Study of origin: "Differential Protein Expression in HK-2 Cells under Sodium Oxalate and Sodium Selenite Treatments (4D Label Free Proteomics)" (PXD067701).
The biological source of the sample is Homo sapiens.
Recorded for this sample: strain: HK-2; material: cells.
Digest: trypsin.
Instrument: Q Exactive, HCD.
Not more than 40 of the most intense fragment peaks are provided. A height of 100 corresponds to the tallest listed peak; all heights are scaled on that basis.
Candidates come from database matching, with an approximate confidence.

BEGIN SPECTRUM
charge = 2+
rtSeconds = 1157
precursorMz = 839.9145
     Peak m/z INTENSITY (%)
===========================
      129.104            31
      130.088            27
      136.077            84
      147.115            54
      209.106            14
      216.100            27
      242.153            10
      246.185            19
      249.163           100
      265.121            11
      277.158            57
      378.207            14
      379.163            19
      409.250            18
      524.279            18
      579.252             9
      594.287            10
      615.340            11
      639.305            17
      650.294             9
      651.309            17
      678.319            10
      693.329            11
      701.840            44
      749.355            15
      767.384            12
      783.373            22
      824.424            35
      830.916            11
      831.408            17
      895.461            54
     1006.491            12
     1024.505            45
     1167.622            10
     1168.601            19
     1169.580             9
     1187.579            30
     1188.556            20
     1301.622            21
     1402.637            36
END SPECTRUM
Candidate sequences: {"IYTNYEAGKDDYVK": "confident"}
Modified residues: none
Formula: C76H111N17O26
Monoisotopic mass: 1677.7886 Da
Error: +15.4 ppm
Taxon: Homo sapiens
Precursor neutral mass: 1677.814 Da
Residues the ladder does not order: G8-K9
Matched peaks:
m/z 129.104: y1-H2O
m/z 130.088: y1-NH3
m/z 136.077: imm(Y)
m/z 147.115: y1
m/z 216.100: int. TN
m/z 246.185: y2
m/z 249.163: a2
m/z 265.121: int. YT
m/z 277.158: b2
m/z 378.207: b3
m/z 379.163: int. YTN
m/z 409.250: y3
m/z 524.279: y4
m/z 594.287: y10 2+
m/z 639.305: y5
m/z 651.309: y11 2+
m/z 693.329: y12-NH3 2+
m/z 701.840: y12 2+
m/z 783.373: y13 2+
m/z 824.424: y7
m/z 830.916: prec-H2O 2+
m/z 831.408: prec-NH3 2+
m/z 895.461: y8
m/z 1006.491: y9-H2O
m/z 1024.505: y9
m/z 1169.580: y10-H2O
m/z 1187.579: y10
m/z 1301.622: y11